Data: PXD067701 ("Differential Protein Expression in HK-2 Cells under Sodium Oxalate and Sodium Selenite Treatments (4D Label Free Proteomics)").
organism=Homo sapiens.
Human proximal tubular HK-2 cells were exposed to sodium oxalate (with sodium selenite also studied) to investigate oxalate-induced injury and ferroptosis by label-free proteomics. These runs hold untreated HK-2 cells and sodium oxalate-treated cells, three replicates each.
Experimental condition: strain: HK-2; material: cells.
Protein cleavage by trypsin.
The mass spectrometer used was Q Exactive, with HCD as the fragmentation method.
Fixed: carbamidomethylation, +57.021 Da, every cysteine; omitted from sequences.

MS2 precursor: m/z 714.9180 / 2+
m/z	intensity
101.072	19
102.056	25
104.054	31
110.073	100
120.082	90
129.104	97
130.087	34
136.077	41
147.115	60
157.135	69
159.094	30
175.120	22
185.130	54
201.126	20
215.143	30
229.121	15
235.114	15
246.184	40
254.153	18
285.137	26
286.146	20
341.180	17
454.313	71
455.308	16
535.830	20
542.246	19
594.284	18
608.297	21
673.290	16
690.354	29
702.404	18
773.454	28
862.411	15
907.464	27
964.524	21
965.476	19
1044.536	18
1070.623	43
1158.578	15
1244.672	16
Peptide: ALSSPSLAFTPPIK (favoured, 70%); alternatively something else (outside chance, 30%)
Marked peaks:
120.082	immonium F
129.104	y1-H2O
130.087	y1-NH3
147.115	y1
157.135	a2
185.130	b2
254.153	b3-H2O
341.180	b4-H2O
773.454	y7
1070.623	y10
1244.672	y12